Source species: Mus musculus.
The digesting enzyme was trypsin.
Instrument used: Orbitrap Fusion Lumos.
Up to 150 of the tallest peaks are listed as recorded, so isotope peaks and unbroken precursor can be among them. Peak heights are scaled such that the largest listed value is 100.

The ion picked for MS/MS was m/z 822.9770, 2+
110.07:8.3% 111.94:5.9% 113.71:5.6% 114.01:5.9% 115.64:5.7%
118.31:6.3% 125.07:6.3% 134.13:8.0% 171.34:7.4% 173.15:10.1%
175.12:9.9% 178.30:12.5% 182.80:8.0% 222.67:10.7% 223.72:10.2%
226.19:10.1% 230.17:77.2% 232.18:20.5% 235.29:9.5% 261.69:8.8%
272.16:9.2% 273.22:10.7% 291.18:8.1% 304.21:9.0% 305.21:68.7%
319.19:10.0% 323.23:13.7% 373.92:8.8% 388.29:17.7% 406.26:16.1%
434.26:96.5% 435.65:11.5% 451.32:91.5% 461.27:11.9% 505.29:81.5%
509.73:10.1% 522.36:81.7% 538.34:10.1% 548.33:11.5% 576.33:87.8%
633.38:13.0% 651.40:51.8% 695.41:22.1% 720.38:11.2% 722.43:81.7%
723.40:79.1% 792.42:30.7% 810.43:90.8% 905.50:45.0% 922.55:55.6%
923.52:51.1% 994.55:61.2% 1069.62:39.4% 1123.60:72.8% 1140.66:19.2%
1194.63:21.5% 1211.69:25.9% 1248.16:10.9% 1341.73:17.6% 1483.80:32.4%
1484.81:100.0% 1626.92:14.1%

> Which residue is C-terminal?
K, lysine.

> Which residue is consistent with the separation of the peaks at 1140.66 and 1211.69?
The peaks are 71.03 apart, matching alanine (A) with residue mass 71.04.

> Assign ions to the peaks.
451.32 -> y1 +K[TMTpro]; 522.36 -> y2 +A; 651.40 -> y3 +E; 722.43 -> y4 +A; 922.55 -> y6 +SL; 1069.62 -> y7 +F; 1140.66 -> y8 +A; 1211.69 -> y9 +A; 434.26 -> b1 +[TMTpro]-E; 505.29 -> b2 +A; 576.33 -> b3 +A; 723.40 -> b4 +F; 810.43 -> b5 +S; 923.52 -> b6 +L; 994.55 -> b7 +A; 1123.60 -> b8 +E; 1194.63 -> b9 +A; 633.38 -> y3-H2O; 792.42 -> b5-H2O; 905.50 -> b6-H2O; 406.26 -> a1; 548.33 -> a3; 272.16 -> internal-SLA; 305.21 -> tag ion

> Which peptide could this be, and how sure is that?
[TMTpro]-EAAFSLAEAK[TMTpro] (0.99)

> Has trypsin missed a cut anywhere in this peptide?
Zero missed sites.

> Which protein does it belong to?
V-type proton ATPase subunit D (Atp6v1d, P57746), residues 64 to 73.